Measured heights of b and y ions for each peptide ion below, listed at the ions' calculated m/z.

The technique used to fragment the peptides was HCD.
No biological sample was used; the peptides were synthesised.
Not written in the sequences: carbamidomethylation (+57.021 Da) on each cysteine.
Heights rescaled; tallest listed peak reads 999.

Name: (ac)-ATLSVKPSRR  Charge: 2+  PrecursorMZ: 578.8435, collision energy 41
175.12 = 999 <y1> / 215.10 = 529 <b2> / 322.20 = 90 <y5 2+>
328.19 = 230 <b3> / 371.74 = 40 <y6 2+> / 415.25 = 120 <y7 2+>
471.80 = 60 <y8 2+> / 515.30 = 280 <y4> / 522.32 = 60 <y9 2+>
643.40 = 110 <y5> / 742.47 = 70 <y6> / 829.50 = 140 <y7>
982.57 = 60 <b9>

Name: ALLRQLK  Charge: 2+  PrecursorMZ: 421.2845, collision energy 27
147.11 = 390 <y1> / 185.13 = 300 <b2> / 260.20 = 70 <y2>
291.69 = 80 <b5 2+> / 298.21 = 20 <b3> / 329.22 = 220 <y5 2+>
348.23 = 10 <b6 2+> / 385.77 = 410 <y6 2+> / 388.26 = 30 <y3>
454.31 = 120 <b4> / 544.36 = 220 <y4> / 582.37 = 400 <b5>
657.44 = 999 <y5> / 695.46 = 689 <b6> / 770.52 = 90 <y6>

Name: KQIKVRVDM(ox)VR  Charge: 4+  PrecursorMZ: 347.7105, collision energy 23
175.12 = 150 <y1> / 257.16 = 50 <b2> / 274.19 = 200 <y2>
323.21 = 699 <b8 3+> / 340.20 = 100 <y8 3+> / 370.24 = 100 <b3>
377.89 = 150 <y9 3+> / 396.21 = 250 <y6 2+> / 420.58 = 250 <y10 3+>
421.22 = 200 <y3> / 445.75 = 999 <y7 2+> / 509.79 = 150 <y8 2+>

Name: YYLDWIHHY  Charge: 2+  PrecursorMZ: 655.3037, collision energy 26
182.08 = 70 <y1> / 319.14 = 130 <y2> / 327.13 = 559 <b2>
378.18 = 10 <y5 2+> / 435.70 = 20 <y6 2+> / 440.22 = 80 <b3>
456.20 = 250 <y3> / 492.24 = 220 <y7 2+> / 555.24 = 100 <b4>
564.77 = 40 <b8 2+> / 569.28 = 150 <y4> / 573.77 = 210 <y8 2+>
741.32 = 50 <b5> / 755.36 = 260 <y5> / 854.41 = 30 <b6>
870.39 = 509 <y6> / 983.47 = 999 <y7> / 991.47 = 40 <b7>
1128.53 = 20 <b8> / 1146.54 = 150 <y8>

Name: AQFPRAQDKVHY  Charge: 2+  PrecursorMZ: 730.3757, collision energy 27
182.08 = 20 <y1> / 200.10 = 120 <b2> / 319.14 = 699 <y2>
347.17 = 20 <b3> / 418.21 = 80 <y3> / 546.30 = 80 <y4>
557.29 = 40 <y9 2+> / 571.31 = 50 <b10 2+> / 600.33 = 20 <b5>
630.83 = 60 <y10 2+> / 639.84 = 999 <b11 2+> / 661.33 = 20 <y5>
799.42 = 20 <b7> / 914.45 = 280 <b8> / 1042.54 = 180 <b9>
1141.61 = 529 <b10> / 1260.65 = 30 <y10>

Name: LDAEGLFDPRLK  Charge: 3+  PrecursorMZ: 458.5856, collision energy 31
147.11 = 60 <y1> / 229.12 = 210 <b2> / 257.18 = 260 <y4 2+>
260.20 = 30 <y2> / 300.16 = 70 <b3> / 388.23 = 60 <y6 2+>
416.30 = 20 <y3> / 444.77 = 40 <y7 2+> / 473.28 = 150 <y8 2+>
486.22 = 70 <b5> / 513.35 = 999 <y4> / 537.80 = 90 <y9 2+>
573.32 = 160 <y10 2+> / 628.38 = 80 <y5> / 630.83 = 180 <y11 2+>
775.45 = 180 <y6> / 888.53 = 30 <y7> / 945.55 = 130 <y8>
1074.59 = 20 <y9>